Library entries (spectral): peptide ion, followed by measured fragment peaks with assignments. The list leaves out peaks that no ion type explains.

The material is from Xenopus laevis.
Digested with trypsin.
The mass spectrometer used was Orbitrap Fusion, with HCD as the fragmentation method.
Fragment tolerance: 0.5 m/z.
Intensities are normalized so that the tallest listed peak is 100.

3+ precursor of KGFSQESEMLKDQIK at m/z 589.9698
129.04 100 y1-H2O
147.08 33 y1
315.08 46 b3-H2O
382.74 15 b7++
438.47 30 y7++ or b8-H2O++
584.37 36 precursor-H2O+++
631.32 23 y5
744.28 25 y6
754.78 28 b13++
764.22 19 b7
820.48 43 y14++
893.29 17 b8
Probability: 99%

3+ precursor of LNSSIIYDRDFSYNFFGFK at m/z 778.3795
120.18 19 immonium F
129.04 54 y1-H2O
135.99 23 immonium Y
146.99 41 y1
200.11 23 a2
228.04 68 b2
294.03 28 y2
351.14 40 y3
498.19 43 y4
645.19 24 y5
714.01 23 y11++
759.28 20 y6
853.42 58 y13++
910.04 100 y14++
966.40 56 y15++
1053.58 98 y17++
1110.44 48 y18++
1156.50 17 y9
Probability: 99%

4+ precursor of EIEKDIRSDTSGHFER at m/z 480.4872
175.04 28 y1
215.07 25 a2
226.16 9 y3++
294.71 39 y4++
304.06 12 y2
323.30 10 y5++
366.71 8 y6++
435.67 100 y11+++
451.16 51 y3
473.98 31 y12+++
476.25 33 precursor-H2O++++
597.22 20 b5-H2O or y15+++
615.28 10 b5
652.88 13 y11++
710.36 22 y12++ or b6-H2O
Probability: 99%